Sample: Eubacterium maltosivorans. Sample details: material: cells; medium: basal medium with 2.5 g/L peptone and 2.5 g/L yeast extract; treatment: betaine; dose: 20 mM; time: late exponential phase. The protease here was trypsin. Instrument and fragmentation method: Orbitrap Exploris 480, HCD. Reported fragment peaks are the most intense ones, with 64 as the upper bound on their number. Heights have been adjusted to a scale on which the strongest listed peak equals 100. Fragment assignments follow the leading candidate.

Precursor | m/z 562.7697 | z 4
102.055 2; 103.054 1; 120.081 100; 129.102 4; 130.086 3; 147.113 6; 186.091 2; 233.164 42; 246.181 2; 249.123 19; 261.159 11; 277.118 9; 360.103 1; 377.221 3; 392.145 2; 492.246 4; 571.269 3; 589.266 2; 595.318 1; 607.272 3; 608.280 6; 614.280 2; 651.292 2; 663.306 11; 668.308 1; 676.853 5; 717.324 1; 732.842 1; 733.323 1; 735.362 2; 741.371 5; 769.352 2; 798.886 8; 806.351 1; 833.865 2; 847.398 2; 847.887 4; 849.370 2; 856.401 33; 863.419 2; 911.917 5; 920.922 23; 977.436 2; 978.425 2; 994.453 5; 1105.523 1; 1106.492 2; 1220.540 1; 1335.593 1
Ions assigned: y1 +K 147.113, y2 +V 246.181, y3 +M 377.221, y4 +D 492.246, y5 +D 607.272, y6 +K 735.362, y7 +Q 863.419, y10(2+) +RVA 595.318, y11(2+) +Y 676.853, y12(2+) +E 741.371, y13(2+) +D 798.886, y14(2+) +D 856.401, y14(3+) 571.269, y15(2+) +E 920.922, y15(3+) 614.280, y16(2+) +F 994.453, y16(3+) 663.306, b2 +FL 261.159, b16(3+) 668.308, y1-H2O 129.102, y1-NH3 130.086, y5-H2O 589.266, y14-H2O(2+) 847.398, y14-NH3(2+) 847.887, y15-H2O(2+) 911.917, a2 233.164, FE-CO internal 249.123, FE internal 277.118, EDD internal 360.103, FED internal 392.145, E immonium 102.055, F immonium 120.081
Match: FLFEDDEYRVAQKDDMVK
Certainty: almost certain, 99%
Formula: C100H150N24O33S
Precursor error: -0.9 ppm
Explained intensity: 92%
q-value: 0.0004
Source protein: Trimethylamine methyltransferase (CPZ25_013865, A0A4P9C9U6)
Order not shown by the fragments: F1-L2, R9-A11